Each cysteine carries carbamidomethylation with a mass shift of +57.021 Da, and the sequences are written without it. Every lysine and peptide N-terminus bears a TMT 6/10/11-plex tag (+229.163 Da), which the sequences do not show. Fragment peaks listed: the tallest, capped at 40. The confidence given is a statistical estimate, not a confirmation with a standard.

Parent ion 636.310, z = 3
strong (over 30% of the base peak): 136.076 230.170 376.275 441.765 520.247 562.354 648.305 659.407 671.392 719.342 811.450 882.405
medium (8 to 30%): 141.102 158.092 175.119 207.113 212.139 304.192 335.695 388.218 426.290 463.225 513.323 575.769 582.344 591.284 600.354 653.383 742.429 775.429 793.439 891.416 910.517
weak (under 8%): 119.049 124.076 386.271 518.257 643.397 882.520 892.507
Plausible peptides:
1. RQSS(ph)SYDDPWK, probability 0.60
2. RQS(ph)SSYDDPWK, probability 0.30
3. RQSSSY(ph)DDPWK, probability 0.05
These differ only in where the modification sits.
From protein: RalBP1-associated Eps domain-containing protein 1 (REPS1, Q96D71)
Taxon: Homo sapiens
What each peak is, taking the likeliest candidate:
immonium Y: 136.076
whole tag: 230.170
b4-98^2: 335.695
y1: 376.275
b1: 386.271
b7-98^2: 518.257
y2: 562.354
b8-98^2: 575.769
y9-98^2: 648.305
y3: 659.407

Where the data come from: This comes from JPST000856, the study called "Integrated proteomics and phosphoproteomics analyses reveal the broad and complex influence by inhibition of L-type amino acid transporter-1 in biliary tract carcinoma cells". The material is from Homo sapiens. Recorded for this sample: strain: KKU-100; material: biliary tract cancer cells; extract: IMAC phosphopeptide enrichment. Proteolytic enzyme: trypsin. Run on Q Exactive.